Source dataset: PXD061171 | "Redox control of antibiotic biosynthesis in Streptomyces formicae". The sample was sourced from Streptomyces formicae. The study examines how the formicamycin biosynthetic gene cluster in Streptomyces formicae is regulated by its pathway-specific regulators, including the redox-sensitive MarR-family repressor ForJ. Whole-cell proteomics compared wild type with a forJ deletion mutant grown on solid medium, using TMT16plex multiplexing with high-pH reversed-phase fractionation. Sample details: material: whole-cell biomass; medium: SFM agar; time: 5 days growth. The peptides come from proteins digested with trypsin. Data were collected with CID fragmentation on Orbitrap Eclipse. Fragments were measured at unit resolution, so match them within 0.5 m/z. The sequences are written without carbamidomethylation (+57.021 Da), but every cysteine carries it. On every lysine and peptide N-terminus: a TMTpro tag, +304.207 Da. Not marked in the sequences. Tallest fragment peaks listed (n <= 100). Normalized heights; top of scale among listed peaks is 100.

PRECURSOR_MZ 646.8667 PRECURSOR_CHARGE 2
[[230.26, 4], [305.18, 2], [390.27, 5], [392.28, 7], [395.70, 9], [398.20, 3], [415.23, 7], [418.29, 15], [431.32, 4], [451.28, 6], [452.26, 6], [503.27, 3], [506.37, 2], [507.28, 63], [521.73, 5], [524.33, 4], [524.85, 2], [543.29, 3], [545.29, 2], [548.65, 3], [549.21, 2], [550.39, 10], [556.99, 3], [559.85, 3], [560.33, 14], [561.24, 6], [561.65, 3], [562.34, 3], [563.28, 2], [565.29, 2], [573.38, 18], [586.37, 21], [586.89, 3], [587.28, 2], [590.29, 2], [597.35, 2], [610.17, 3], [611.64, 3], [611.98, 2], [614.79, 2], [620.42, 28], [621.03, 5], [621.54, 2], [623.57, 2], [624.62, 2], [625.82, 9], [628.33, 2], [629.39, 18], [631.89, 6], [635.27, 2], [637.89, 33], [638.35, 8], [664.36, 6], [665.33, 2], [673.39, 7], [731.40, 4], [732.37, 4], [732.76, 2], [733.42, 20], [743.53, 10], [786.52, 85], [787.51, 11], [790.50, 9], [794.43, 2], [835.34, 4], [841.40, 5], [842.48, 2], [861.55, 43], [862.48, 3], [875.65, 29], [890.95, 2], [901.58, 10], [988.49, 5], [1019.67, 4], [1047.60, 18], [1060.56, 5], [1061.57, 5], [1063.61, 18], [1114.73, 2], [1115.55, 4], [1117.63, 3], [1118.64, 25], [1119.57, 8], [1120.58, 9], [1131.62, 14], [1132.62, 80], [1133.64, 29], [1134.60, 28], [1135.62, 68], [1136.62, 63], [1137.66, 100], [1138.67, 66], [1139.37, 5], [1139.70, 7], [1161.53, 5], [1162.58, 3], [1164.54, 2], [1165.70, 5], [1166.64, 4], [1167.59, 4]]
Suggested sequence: SDLLGAWAR (0.99)
Chemical formula: C52[13C]7H94N14[15N]2O16
Precursor mass error: -1.6 ppm
Intensity explained: 33%
Backbone bonds with an ion: 8 of 8
Explained peaks: 392.28 -> b_1, 415.23 -> y_3-NH3, 451.28 -> y_8++, 503.27 -> y_4, 507.28 -> b_2, 543.29 -> y_5-NH3, 560.33 -> y_5, 561.24 -> y_5 isotope, 620.42 -> b_3, 637.89 -> parent-H2O++, 673.39 -> y_6, 733.42 -> b_4, 786.52 -> y_7, 787.51 -> y_7 isotope, 790.50 -> b_5, 861.55 -> b_6, 862.48 -> b_6 isotope, 901.58 -> y_8, 1047.60 -> b_7, 1118.64 -> b_8, 1119.57 -> b_8 isotope